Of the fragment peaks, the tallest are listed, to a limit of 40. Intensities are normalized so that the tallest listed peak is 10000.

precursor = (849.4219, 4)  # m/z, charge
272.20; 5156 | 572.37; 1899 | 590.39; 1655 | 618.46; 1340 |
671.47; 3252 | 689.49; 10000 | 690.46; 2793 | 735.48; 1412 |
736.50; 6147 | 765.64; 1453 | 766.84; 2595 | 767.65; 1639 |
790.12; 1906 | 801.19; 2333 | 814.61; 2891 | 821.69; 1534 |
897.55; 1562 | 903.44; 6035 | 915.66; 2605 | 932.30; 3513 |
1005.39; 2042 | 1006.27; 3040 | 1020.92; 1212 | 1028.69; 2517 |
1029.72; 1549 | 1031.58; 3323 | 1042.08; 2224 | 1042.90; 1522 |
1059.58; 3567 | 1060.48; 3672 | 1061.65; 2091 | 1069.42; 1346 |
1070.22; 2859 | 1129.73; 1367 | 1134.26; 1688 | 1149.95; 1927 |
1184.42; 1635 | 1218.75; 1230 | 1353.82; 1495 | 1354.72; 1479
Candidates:
1. (itraq8)-ALTVPELTQQM(ox)FDSK(itraq8)NM(ox)MAAC(cam)DPR 55%
2. (itraq8)-ALTVPELTQQM(ox)FDSK(itraq8)NMM(ox)AAC(cam)DPR 45%
Too few site-determining ions to place the modification firmly.
Precursor neutral mass: 3393.658 Da
Assigned peaks under the best match: 272.20 y2 | 572.37 b3-H2O | 590.39 b3 | 618.46 y5 | 671.47 b4-H2O | 689.49 b4 or y6 | 790.12 y17^3+ | 801.19 y11^2+ | 897.55 b6-H2O | 915.66 b6 | 932.30 y13^2+ | 1005.39 y14^2+ | 1028.69 b7 | 1029.72 b7 isotope | 1060.48 y15-H2O^2+ | 1069.42 y15^2+ | 1129.73 b8 | 1184.42 y17^2+ | 1353.82 y20^2+ or b18^2+

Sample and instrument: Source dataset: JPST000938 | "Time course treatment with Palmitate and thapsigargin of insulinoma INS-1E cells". The analysed material came from Rattus rattus. Recorded for this sample: material: INS-1E insulinoma cells; strain: INS-1E. enzyme=trypsin. Instrument and fragmentation method: LTQ Orbitrap Velos, CID. The fragment scans are low resolution (about ±0.5 m/z).